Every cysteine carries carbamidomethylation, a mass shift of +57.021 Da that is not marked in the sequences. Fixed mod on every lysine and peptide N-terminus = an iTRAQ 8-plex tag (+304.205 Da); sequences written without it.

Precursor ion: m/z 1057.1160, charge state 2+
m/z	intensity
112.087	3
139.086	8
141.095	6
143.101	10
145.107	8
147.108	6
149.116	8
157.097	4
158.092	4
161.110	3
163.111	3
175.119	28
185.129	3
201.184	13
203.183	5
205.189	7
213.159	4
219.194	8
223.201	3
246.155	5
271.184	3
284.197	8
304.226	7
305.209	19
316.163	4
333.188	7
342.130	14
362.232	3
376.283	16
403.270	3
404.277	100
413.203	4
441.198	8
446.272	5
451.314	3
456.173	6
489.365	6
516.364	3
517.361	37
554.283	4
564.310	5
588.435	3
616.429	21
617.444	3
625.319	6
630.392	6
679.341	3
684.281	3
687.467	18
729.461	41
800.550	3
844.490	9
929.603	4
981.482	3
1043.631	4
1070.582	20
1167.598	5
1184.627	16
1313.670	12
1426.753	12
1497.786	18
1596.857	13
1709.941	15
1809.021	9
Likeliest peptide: VIVAIENPEDVIAISAR [secure]
Mods: only the fixed ones
Chemical formula: C87[13C]7H161N24[15N]O29
Explained intensity: 75%
Backbone bonds with an ion: 14 of 16
Source protein: 40S ribosomal protein SA (PTTT1_LOCUS25062, A0A8J9T479)
Location: 67-83
Taxon: Phaeodactylum tricornutum
Fragment annotation:
112.087	3	immonium R-NH3
139.086	8	?
141.095	6	?
143.101	10	?
145.107	8	?
147.108	6	?
149.116	8	?
157.097	4	?
158.092	4	y1-NH3
161.110	3	?
163.111	3	?
175.119	28	y1
185.129	3	internal AI
201.184	13	?
203.183	5	?
205.189	7	?
213.159	4	internal IV
219.194	8	?
223.201	3	?
246.155	5	y2
271.184	3	?
284.197	8	internal IVA
304.226	7	?
305.209	19	?
316.163	4	y3-NH3
333.188	7	y3
342.130	14	internal PED
362.232	3	?
376.283	16	a1
403.270	3	?
404.277	100	b1
413.203	4	?
441.198	8	internal PEDV
446.272	5	y4
451.314	3	?
456.173	6	internal NPED
489.365	6	a2
516.364	3	?
517.361	37	b2
554.283	4	internal PEDVI
564.310	5	?
588.435	3	a3
616.429	21	b3
617.444	3	?
625.319	6	internal PEDVIA
630.392	6	y6
679.341	3	?
684.281	3	?
687.467	18	b4
729.461	41	y7
800.550	3	b5
844.490	9	y8
929.603	4	b6
981.482	3	?
1043.631	4	b7
1070.582	20	y10
1167.598	5	y11-NH3
1184.627	16	y11
1313.670	12	y12
1426.753	12	y13
1497.786	18	y14
1596.857	13	y15
1709.941	15	y16
1809.021	9	?

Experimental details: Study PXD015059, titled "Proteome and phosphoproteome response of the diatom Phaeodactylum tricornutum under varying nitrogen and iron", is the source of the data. The sample under study is from Phaeodactylum tricornutum. Recorded for this sample: material: cells. The peptides come from proteins digested with trypsin. The spectra were recorded on LTQ Orbitrap Velos.